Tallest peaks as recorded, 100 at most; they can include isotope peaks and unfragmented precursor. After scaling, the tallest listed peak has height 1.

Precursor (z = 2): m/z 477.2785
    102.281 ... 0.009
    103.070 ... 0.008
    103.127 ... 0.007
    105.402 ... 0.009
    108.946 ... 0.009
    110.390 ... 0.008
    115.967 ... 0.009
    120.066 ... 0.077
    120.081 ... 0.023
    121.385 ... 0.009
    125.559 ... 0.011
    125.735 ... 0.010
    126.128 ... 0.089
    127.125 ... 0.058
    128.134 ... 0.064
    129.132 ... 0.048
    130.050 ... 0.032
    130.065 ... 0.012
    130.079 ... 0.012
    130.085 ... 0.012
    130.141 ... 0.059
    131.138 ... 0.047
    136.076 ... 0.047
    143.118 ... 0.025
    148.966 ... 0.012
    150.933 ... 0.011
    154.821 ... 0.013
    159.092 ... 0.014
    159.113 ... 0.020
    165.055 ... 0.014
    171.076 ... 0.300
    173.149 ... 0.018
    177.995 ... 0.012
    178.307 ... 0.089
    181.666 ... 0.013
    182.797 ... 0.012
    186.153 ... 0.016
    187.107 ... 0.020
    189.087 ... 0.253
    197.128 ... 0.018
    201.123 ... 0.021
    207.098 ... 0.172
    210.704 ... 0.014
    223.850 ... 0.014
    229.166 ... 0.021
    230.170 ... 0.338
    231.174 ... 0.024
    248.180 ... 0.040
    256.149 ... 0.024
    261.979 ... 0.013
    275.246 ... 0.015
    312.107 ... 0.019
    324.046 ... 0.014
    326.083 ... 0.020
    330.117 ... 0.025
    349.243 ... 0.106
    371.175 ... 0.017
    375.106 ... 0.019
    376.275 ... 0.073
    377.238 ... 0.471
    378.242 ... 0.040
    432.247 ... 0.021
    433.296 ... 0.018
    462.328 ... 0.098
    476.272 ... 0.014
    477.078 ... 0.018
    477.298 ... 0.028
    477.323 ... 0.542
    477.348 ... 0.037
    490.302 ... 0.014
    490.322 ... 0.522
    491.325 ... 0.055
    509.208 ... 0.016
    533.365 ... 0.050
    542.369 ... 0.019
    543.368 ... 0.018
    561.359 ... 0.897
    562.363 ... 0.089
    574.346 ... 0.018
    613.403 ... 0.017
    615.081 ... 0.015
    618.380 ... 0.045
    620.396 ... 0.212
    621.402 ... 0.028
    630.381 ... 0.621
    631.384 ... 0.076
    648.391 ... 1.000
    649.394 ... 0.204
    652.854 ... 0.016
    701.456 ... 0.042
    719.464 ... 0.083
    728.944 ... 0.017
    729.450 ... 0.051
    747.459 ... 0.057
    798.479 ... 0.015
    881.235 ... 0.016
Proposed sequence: (+229.16)-FLASVST (50%) / (+229.16)-FIASVST (50%)
Observed mass: 952.542 Da
Assigned peaks for the first candidate: 120.066: y1, 120.081: immonium F, 126.128: tag reporter, 127.125: tag reporter, 128.134: tag reporter, 129.132: tag reporter, 130.141: tag reporter, 131.138: tag reporter, 159.113: internal SV-CO, 187.107: internal SV, 189.087: y2-H2O, 207.098: y2, 230.170: cleaved tag, 231.174: cleaved tag 13C, 349.243: a1, 377.238: b1, 378.242: b1 13C, 462.328: a2, 490.322: b2, 491.325: b2 13C, 533.365: a3, 561.359: b3, 562.363: b3 13C, 620.396: a4, 621.402: a4 13C, 630.381: b4-H2O, 631.384: b4-H2O 13C, 648.391: b4, 649.394: b4 13C, 719.464: a5, 729.450: b5-H2O, 747.459: b5

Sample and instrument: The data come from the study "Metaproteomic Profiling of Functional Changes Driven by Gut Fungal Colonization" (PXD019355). Sample: Mus musculus. Recorded for this sample: material: jejunal tissue. The sample was digested using trypsin. MS instrument: Orbitrap Fusion Lumos | fragmentation: HCD.